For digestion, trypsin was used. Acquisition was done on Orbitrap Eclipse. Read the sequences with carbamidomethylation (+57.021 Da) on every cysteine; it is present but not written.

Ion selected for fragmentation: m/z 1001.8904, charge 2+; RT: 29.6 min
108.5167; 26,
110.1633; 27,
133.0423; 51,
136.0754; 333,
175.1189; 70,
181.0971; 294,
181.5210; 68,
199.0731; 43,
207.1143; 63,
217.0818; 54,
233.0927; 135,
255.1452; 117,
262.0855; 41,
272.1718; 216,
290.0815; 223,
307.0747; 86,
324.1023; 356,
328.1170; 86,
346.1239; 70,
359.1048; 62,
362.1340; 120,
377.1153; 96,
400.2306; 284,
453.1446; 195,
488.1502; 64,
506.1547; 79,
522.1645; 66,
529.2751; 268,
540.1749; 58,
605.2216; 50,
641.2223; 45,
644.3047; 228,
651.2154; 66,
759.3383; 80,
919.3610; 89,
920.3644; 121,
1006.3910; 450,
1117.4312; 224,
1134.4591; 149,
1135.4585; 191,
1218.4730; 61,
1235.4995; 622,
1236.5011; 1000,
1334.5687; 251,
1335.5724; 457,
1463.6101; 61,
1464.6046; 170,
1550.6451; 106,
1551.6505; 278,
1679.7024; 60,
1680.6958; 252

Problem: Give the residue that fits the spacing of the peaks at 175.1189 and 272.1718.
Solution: The residue matching the gap of 97.0529 is proline (P), residue mass 97.0528.

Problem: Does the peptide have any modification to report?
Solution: No, nothing to report.

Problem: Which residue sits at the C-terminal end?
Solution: Arginine (R).

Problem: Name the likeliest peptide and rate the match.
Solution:
#1 YCESEVTQSCDDEGAPR - confident

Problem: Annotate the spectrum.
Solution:
1235.4995 y11
1006.3910 y9
324.1023 b2
136.0754 Y immonium
400.2306 y4
529.2751 y5
1334.5687 y12
644.3047 y6
1117.4312 y10-NH3
290.0815 int. CE
272.1718 y2
453.1446 b3
1135.4585 y10 13C
1134.4591 y10
920.3644 y16²⁺
255.1452 y2-NH3
1550.6451 y14
377.1153 int. CES
919.3610 y8
328.1170 int. ESE-H2O
759.3383 y7
506.1547 int. CESE
346.1239 int. ESE
175.1189 y1
651.2154 b5-H2O
522.1645 b4-H2O
359.1048 int. CES-H2O
1218.4730 y11-NH3
1463.6101 y13
1679.7024 y15
540.1749 b4
217.0818 int. ES
133.0423 C(cam) immonium
199.0731 int. ES-H2O
262.0855 int. CE-CO

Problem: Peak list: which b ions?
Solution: b2, b3 and b4.

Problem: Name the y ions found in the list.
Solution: y1, y2, y4, y5, y6, y7, y8, y9, y10, y11, y12, y13, y14, y15 and y16.

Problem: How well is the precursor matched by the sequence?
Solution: From the calculated m/z, 1001.8913, an error of -0.9 ppm follows.

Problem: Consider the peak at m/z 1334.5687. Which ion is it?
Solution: The ion observed at m/z 1334.5687 is y12. It represents the last 12 residues (VTQSCDDEGAPR), charge 1+.